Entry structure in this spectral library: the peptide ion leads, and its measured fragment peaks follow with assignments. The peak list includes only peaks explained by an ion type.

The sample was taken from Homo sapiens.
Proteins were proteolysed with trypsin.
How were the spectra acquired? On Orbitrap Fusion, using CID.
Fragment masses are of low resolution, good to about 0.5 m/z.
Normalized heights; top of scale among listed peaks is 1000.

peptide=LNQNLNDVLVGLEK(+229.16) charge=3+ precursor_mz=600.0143
(1181.5 56) b11 isotope,
(1180.5 134) b11,
(1124.5 46) b10 isotope,
(1123.5 84) b10,
(1025.5 49) b9 isotope,
(1024.5 133) b9,
(911.4 93) b8,
(774.4 42) y5,
(711.7 313) b13^2+,
(697.4 35) b6,
(676.3 96) y4 isotope,
(675.4 390) y4,
(657.3 46) y4-18,
(647.5 1000) b12^2+,
(618.4 109) y3,
(590.9 653) b11^2+,
(584.4 21) b5 isotope,
(583.4 260) b5,
(562.4 469) b10^2+,
(512.6 144) b9^2+,
(506.3 82) y2 isotope,
(505.3 618) y2,
(487.2 38) y2-18,
(387.7 97) y5^2+,
(377.2 63) y1 isotope,
(376.2 468) y1,
(309.7 45) y3^2+
Confidence in the match: near certain

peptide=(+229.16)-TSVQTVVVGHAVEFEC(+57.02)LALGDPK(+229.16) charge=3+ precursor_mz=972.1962
(1607.8 23) y12 isotope,
(1606.8 28) y12,
(1508.7 31) y11 isotope,
(1507.7 39) y11,
(1407.8 21) b12,
(1379.7 32) y10 isotope,
(1378.6 37) y10,
(1308.8 16) b11,
(1237.7 19) b10,
(1231.6 35) y9,
(1221.9 1000) b21^2+,
(1212.8 52) b21-18^2+,
(1164.4 164) b20^2+,
(1135.9 522) y19^2+ or b19^2+,
(1102.6 49) y8,
(1101.6 22) b9 isotope,
(1100.6 35) b9,
(1079.3 542) b18^2+,
(1043.7 284) b17^2+ or b8,
(987.1 123) b16^2+,
(945.5 21) b7 isotope,
(944.5 43) b7,
(845.6 34) b6,
(842.5 70) b14^2+,
(829.5 100) y6,
(769.2 110) b13^2+,
(759.4 42) y5 isotope,
(758.4 90) y5,
(704.4 62) b12^2+,
(655.1 90) b11^2+,
(645.4 169) y4 or b4,
(619.5 39) b10^2+,
(588.3 52) y3,
(474.3 92) y2 isotope,
(473.3 649) y2,
(376.2 34) y1
Confidence in the match: near certain

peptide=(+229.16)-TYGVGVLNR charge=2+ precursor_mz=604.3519
(1034.4 39) b8 isotope,
(1033.5 288) b8,
(919.4 154) b7,
(878.5 41) y8 isotope,
(877.5 295) y8,
(807.4 89) b6 isotope,
(806.4 354) b6,
(778.4 65) a6,
(714.4 145) y7,
(707.3 195) b5,
(657.5 75) y6,
(650.3 108) b4,
(595.5 1000) precursor-18^2+,
(558.3 99) y5,
(551.2 81) b3,
(494.2 89) b2,
(331.2 126) b1,
(303.2 43) a1
Confidence in the match: near certain